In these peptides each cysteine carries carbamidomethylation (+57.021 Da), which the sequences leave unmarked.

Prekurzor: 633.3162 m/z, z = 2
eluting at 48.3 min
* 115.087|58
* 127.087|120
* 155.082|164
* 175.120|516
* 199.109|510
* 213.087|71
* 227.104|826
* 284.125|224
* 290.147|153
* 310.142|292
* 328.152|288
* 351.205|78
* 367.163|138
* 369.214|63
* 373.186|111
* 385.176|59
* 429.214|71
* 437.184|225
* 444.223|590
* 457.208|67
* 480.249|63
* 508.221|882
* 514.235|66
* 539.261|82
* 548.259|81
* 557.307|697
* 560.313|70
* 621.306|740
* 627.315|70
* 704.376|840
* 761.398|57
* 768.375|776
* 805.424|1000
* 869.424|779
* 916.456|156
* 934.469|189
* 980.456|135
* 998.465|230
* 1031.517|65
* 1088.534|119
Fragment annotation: 175.120 y1; 290.147 y2; 437.184 y3; 508.221 y4; 621.306 y5; 768.375 y6; 869.424 y7; 998.465 y8; 548.259 y9 2+; 373.186 y3-CH4SO; 444.223 y4-CH4SO; 557.307 y5-CH4SO; 704.376 y6-CH4SO; 805.424 y7-CH4SO; 934.469 y8-CH4SO; 980.456 y8-H2O; 1031.517 y9-CH4SO; 539.261 y9-H2O 2+; 480.249 b5-H2O; 627.315 b6-H2O; 127.087 internal-GP-CO; 155.082 internal-GP; 199.109 internal-PE-CO; 227.104 internal-PE; 284.125 internal-GPE; 310.142 internal-PET-H2O; 328.152 internal-PET; 385.176 internal-GPET
Interpretation: LGPETFLAM(+15.99)DR
How sure: 99%
PTMs: oxidation on M9; Elemental formula: C55H88N14O18S; Theoretical neutral mass: 1264.6122 Da; Precursor mass error: +4.5 ppm; Backbone bonds with an ion: 9 of 10; From protein: Alkaline phosphatase, germ cell type (ALPG, P10696); Location: 82-92; Taxon: Homo sapiens; Neutral mass: 1264.618 Da; Residues the ladder does not order: L1-G2

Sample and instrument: The biological material was derived from Homo sapiens. Proteins were subjected to digestion with trypsin. The method of fragmentation was HCD.